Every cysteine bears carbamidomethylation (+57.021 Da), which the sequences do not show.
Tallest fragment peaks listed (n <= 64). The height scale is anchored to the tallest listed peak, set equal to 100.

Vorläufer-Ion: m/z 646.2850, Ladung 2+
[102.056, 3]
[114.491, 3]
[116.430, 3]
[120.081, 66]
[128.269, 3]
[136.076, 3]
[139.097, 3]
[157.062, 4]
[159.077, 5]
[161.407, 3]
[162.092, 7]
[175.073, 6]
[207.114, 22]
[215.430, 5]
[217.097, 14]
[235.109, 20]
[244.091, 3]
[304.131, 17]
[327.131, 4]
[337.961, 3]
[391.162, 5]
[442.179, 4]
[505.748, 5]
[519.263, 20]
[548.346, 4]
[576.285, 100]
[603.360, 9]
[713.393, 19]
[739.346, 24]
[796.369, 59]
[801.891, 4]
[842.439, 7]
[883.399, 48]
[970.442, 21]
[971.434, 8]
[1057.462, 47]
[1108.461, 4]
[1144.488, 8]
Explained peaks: [(102.056, "immonium E"), (136.076, "immonium Y"), (207.114, "a2"), (217.097, "b2-H2O"), (235.109, "b2"), (304.131, "b3-H2O"), (970.442, "y8"), (1057.462, "y9")]
First choice: AYSGDIEAM[Oxidation]YR
Match probability: 0.60
Also possible: other, 0.40

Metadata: Taxonomy: Pseudomonas aeruginosa BWHPSA046. Sample conditions: strain: PAO1; material: total cell lysate; extract: streptavidin enrichment of desthiobiotin-clicked proteins. Proteolytic enzyme: trypsin. Measurements were performed with Q Exactive Plus as the instrument. Fragment peaks have been charge-reduced to 1+ wherever their charge could be determined.